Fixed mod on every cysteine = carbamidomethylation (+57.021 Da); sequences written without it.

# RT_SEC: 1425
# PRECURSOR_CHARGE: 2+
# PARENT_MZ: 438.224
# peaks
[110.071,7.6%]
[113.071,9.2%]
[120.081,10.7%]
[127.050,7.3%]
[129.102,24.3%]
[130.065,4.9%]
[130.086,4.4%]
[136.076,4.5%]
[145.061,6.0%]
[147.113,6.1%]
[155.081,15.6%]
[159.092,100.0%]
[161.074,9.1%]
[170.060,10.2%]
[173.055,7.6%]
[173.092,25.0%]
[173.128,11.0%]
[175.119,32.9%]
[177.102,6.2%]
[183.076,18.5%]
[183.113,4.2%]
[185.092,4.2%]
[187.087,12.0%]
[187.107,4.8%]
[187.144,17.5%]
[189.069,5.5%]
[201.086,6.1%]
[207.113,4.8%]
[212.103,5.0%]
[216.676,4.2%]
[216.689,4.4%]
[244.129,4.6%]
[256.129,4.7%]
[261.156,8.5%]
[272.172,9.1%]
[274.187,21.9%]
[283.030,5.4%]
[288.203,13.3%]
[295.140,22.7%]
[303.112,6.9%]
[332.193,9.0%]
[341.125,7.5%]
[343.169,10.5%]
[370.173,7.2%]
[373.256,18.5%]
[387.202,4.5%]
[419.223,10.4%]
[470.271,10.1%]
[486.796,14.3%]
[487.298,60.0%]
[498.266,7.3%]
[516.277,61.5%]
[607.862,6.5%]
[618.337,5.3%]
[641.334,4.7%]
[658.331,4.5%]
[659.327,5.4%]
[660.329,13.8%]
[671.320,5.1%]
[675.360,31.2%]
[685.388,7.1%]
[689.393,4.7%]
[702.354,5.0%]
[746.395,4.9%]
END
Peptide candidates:
* EAGMNVVR 99%
Modifications: none
Explained intensity: 30%
Bonds covered: 7 of 7
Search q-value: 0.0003
Source protein: Pyruvate kinase (A0A0F7SM74)
Residues whose order the peaks leave open: none
Fragment annotation: {"a2": 173.092, "y1": 175.119, "b2-18": 183.076, "b2": 201.086, "y2": 274.187, "internal GMN": 303.112, "y3": 373.256, "y4-17": 470.271, "y4": 487.298, "y5": 618.337, "y6-17": 658.331, "y6": 675.360, "y7": 746.395}
Another precursor seems to contribute: GDWPSANK, charge 2, m/z 437.71; its peaks: y1 147.113, b2 173.055, y2 261.156, y3 332.193, y4 419.223, y5 516.277, y6 702.354

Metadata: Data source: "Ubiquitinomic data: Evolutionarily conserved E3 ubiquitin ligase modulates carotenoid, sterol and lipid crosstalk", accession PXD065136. Derived from Phaffia rhodozyma. Recorded for this sample: strain: CBS 6938; material: cells; time: 12 h culture; extract: K-ε-GG ubiquitin remnant peptide enrichment. The sample was digested using trypsin. Fragmentation: HCD; instrument: Q Exactive HF-X.